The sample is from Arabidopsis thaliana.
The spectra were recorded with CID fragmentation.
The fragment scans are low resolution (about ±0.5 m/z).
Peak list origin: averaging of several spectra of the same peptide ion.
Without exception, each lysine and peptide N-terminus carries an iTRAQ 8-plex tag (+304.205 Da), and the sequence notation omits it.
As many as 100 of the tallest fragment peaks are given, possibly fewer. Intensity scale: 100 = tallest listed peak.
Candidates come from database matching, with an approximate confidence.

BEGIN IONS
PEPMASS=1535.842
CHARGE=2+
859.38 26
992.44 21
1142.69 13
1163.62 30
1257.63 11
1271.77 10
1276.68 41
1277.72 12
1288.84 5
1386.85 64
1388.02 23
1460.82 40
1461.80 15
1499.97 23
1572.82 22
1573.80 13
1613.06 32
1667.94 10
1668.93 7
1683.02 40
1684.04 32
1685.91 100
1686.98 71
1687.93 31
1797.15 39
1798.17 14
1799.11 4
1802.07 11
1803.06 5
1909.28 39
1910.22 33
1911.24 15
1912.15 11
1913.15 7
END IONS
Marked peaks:
1685.91 y15
1686.98 y15 M+1
1683.02 b9
1909.28 b11
1910.22 b11 M+1
1684.04 b9 M+1
859.38 y7-H2O
1572.82 y14
992.44 y8
1573.80 y14 M+1
1142.69 b4
1257.63 y11-H2O
1667.94 y15-H2O
Best candidate: YKELQDIIAILGLDELSEEDR
Confidence: 90%
Mods: only the fixed ones
Molecular formula: C122[13C]14H224N32[15N]2O45
Monoisotopic mass: 3069.6695 Da
Bonds covered: 6 of 20
From protein: ATP synthase subunit beta, chloroplastic (atpB, P19366)
Taxon: Arabidopsis thaliana
Stretches of unproven order: Y1-L4, Q5-D6, I8-A9, G12-L13, D14-R21